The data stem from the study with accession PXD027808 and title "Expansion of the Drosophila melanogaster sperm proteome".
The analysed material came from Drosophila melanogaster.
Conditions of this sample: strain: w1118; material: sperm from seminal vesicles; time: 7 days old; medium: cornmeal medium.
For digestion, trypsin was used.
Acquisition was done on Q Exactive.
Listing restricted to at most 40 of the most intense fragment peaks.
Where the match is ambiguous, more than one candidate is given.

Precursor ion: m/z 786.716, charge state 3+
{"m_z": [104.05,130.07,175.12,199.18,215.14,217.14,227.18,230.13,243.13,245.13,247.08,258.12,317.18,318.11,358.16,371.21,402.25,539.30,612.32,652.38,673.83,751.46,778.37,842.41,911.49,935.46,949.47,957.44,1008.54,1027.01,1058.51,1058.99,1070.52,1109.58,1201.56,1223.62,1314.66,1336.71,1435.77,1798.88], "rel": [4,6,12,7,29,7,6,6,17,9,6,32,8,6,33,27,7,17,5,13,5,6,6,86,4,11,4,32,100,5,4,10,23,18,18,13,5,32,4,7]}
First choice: IEDMADM[Oxidation]TVLNTPC[Carbamidomethyl]VLHNLR - fairly confident; IEDM[Oxidation]ADMTVLNTPC[Carbamidomethyl]VLHNLR - doubtful
Chemical formula: C98H164N28O33S3 | Observed mass: 2357.126 Da
Peak annotations, taking the likeliest candidate: 175.12 = y1 +R | 402.25 = y3 +NL | 539.30 = y4 +H | 652.38 = y5 +L | 751.46 = y6 +V | 911.49 = y7 +C[Carbamidomethyl] | 1008.54 = y8 +P | 1109.58 = y9 +T | 1223.62 = y10 +N | 612.32 = y10^2+ | 1336.71 = y11 +L | 1435.77 = y12 +V | 1798.88 = y15 +DM[Oxidation]T | 935.46 = y16^2+ +A | 1058.51 = y18^2+ +DM | 243.13 = b2 +IE | 358.16 = b3 +D | 215.14 = a2 | 247.08 = internal DM | 318.11 = internal DMA | 104.05 = M immonium
Probable second peptide in the scan: WALMIDPQEQANR (2+, m/z 786.39): 258.12 = b2 | 371.21 = b3 | 842.41 = y7 | 957.44 = y8 | 1070.52 = y9 | 1201.56 = y10